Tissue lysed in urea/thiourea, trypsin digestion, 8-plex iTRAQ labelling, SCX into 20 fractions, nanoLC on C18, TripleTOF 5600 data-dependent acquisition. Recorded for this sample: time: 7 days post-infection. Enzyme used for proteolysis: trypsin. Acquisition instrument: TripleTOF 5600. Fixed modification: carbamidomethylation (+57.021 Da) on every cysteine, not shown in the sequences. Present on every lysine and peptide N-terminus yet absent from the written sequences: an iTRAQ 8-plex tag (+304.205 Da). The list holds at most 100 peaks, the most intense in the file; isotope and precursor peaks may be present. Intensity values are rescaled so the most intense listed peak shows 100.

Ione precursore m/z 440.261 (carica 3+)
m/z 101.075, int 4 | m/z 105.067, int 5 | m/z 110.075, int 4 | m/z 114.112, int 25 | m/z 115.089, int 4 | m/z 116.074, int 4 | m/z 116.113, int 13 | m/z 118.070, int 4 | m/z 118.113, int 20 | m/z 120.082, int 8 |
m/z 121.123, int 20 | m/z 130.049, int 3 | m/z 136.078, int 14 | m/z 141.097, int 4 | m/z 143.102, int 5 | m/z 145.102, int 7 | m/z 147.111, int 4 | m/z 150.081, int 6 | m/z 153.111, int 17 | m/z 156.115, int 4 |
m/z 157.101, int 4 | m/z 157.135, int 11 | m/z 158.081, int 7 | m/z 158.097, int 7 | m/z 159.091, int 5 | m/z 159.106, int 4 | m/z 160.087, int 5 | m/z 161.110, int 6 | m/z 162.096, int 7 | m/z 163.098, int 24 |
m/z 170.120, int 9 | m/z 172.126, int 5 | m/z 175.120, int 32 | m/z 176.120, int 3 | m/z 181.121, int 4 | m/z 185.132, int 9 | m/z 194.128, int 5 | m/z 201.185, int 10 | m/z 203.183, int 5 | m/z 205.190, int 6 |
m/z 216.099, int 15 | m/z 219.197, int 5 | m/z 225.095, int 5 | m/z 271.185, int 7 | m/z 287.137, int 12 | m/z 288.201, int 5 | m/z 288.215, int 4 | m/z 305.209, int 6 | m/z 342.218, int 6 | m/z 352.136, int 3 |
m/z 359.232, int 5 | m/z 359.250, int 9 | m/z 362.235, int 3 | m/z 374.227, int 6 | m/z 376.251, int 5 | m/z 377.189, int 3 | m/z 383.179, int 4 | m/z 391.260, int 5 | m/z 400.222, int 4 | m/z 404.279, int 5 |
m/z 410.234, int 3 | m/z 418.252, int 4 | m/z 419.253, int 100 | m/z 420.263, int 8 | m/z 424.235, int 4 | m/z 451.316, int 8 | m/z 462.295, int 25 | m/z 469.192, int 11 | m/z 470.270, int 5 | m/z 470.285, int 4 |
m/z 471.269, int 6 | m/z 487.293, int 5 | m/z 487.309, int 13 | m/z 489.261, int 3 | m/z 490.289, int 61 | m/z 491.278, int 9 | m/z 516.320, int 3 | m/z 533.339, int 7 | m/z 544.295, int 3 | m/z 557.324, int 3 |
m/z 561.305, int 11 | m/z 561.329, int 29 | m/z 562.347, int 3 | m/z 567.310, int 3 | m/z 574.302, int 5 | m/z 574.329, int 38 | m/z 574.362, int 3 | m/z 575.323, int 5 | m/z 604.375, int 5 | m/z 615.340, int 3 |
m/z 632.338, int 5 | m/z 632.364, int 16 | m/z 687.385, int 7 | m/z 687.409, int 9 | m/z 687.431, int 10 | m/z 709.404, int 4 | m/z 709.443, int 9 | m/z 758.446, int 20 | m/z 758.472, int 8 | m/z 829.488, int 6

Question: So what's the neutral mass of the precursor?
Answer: 1317.761 Da, found by subtracting 1.00728 from the m/z and multiplying the difference by 3.

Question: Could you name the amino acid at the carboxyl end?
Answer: Arginine, written R.

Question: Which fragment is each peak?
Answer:
419.253,b1
490.289,b2
574.329,y5
175.120,y1
561.329,b3
462.295,a2
114.112,reporter ion
758.446,y7
118.113,reporter ion
632.364,b4
116.113,reporter ion
687.409,y6
533.339,a3
829.488,y8
305.209,tag ion
487.293,y4
391.260,a1
288.201,y2
470.270,y4-NH3
615.340,b4-NH3
544.295,b3-NH3

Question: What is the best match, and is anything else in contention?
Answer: NAAALSQALR
Conf.: 99%
Other possibilities: none close